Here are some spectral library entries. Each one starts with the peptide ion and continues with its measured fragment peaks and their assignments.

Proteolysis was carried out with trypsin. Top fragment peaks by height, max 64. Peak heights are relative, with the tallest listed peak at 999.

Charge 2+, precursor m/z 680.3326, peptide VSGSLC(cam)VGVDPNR
#1 226.112 (54) "b3-H2O+"
#2 272.131 (32) "y2-NH3+"
#3 286.135 (27)
#4 327.167 (126)
#5 331.155 (36) "b4+"
#6 359.163 (25)
#7 373.186 (27) "internal-LC(cam)V"
#8 386.213 (332) "y3+"
#9 388.216 (40)
#10 400.183 (33)
#11 416.243 (56)
#12 426.229 (40) "b5-H2O+"
#13 429.155 (36)
#14 444.238 (54) "b5+"
#15 444.257 (35)
#16 452.137 (28)
#17 458.717 (30) "y8++"
#18 463.707 (30)
#19 499.223 (39)
#20 501.237 (308) "y4+"
#21 505.207 (50)
#22 513.263 (42)
#23 515.253 (84) "y9++"
#24 517.735 (25)
#25 576.268 (95)
#26 586.261 (25) "b6-H2O+"
#27 587.281 (38) "y11++"
#28 592.302 (30)
#29 598.279 (55)
#30 600.303 (39) "y5+"
#31 602.274 (26)
#32 604.273 (129) "b6+"
#33 612.325 (110)
#34 630.805 (51) "y12++"
#35 632.262 (26)
#36 643.286 (27)
#37 657.326 (856) "y6+"
#38 671.765 (31)
#39 673.325 (59)
#40 675.341 (41) "a7+"
#41 685.328 (65) "b7-H2O+"
#42 688.840 (26)
#43 699.377 (43)
#44 703.337 (268) "b7+"
#45 756.394 (397) "y7+"
#46 760.340 (30)
#47 761.376 (35)
#48 771.385 (34)
#49 786.408 (69)
#50 815.034 (38)
#51 819.380 (30)
#52 831.375 (31)
#53 837.391 (26)
#54 859.419 (31) "b9+"
#55 916.433 (238) "y8+"
#56 917.415 (38)
#57 974.461 (48) "b10+"
#58 1031.543 (35)
#59 1115.532 (82)
#60 1174.587 (26)
#61 1175.577 (26)
#62 1341.666 (95)
#63 1359.531 (138)
#64 1359.668 (999)
Match confidence: firm, 99%

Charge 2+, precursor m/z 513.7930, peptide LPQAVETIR
#1 201.118 (10)
#2 226.112 (12)
#3 279.142 (18)
#4 288.208 (24)
#5 297.151 (39) "internal-PQA"
#6 300.132 (16)
#7 332.187 (13)
#8 362.207 (17)
#9 382.239 (12) "a4+"
#10 389.203 (14)
#11 389.242 (27) "y3+"
#12 397.222 (18)
#13 401.193 (15)
#14 410.235 (12) "b4+"
#15 428.966 (15)
#16 434.711 (18)
#17 449.663 (11)
#18 454.672 (14)
#19 458.233 (99)
#20 460.674 (15)
#21 471.172 (14)
#22 476.288 (11)
#23 482.271 (14)
#24 500.241 (12)
#25 500.266 (12)
#26 501.264 (14) "y4-NH3+"
#27 509.240 (13)
#28 509.301 (13) "b5+"
#29 518.289 (46) "y4+"
#30 522.768 (14)
#31 523.246 (15)
#32 562.800 (14)
#33 575.362 (11)
#34 579.308 (13)
#35 604.352 (14)
#36 616.281 (13)
#37 617.352 (109) "y5+"
#38 655.351 (17)
#39 672.414 (13)
#40 688.392 (410) "y6+"
#41 706.390 (11)
#42 713.338 (13)
#43 714.359 (53)
#44 714.396 (14)
#45 719.352 (12)
#46 738.410 (11)
#47 739.400 (16) "b7+"
#48 741.357 (16)
#49 751.319 (14)
#50 776.333 (13)
#51 780.408 (20)
#52 782.409 (12)
#53 795.369 (14)
#54 795.390 (39)
#55 798.428 (109)
#56 798.444 (59) "y7-H2O+"
#57 816.419 (12)
#58 816.451 (296) "y7+"
#59 818.408 (26)
#60 896.471 (114) "y8-NH3+"
#61 913.499 (999) "y8+"
#62 928.523 (32)
#63 1007.567 (42)
#64 1026.585 (225) "parent+"
Match confidence: firm, 99%